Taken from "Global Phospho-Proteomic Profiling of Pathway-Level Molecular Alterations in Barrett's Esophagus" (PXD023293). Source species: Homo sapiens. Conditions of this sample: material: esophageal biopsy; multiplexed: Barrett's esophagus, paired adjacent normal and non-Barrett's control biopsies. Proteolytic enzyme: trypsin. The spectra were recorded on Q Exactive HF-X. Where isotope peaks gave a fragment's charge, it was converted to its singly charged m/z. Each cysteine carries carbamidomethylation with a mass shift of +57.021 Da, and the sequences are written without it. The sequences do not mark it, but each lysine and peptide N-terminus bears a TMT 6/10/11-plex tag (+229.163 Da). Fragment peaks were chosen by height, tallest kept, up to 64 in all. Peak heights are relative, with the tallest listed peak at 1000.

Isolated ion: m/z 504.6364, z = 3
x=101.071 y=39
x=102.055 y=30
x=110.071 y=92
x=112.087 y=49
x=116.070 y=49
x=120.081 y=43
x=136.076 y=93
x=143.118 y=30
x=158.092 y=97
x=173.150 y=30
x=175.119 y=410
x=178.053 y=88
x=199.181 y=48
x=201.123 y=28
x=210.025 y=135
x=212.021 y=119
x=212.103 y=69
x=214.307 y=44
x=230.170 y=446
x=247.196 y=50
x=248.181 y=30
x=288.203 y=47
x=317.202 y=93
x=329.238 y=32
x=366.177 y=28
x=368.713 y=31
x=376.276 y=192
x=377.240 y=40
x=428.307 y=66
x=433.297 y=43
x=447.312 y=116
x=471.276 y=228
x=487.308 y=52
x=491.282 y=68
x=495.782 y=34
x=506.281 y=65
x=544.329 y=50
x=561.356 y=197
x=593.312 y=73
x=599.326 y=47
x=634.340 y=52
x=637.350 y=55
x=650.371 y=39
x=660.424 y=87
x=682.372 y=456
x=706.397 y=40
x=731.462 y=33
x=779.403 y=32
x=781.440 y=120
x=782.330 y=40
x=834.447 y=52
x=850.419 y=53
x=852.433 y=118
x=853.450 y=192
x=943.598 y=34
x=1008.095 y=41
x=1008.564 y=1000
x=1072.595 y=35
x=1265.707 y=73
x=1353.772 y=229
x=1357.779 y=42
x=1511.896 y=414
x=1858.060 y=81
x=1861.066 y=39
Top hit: SPGPNVAVNAK [confident, 99%]
Elemental formula: C61[13C]8H116N16[15N]2O19; Calculated monoisotopic mass: 1510.8873 Da; Precursor mass error: +0.0 ppm; Explained intensity: 36%; Protein: Basement membrane-specific heparan sulfate proteoglycan core protein (HSPG2, P98160); Location: 4319-4329; Measured neutral mass: 1510.887 Da
Fragment annotation:
ion	m/z
y1+	376.28
y2+	447.31
y3+	561.36
y4+	660.42
y5+	731.46
b1+	317.20
b3+	471.28
b5+	682.37
b6+	781.44
y3-NH3+	544.33
p+	1511.90
internal-PGPN	366.18
intact tag	230.17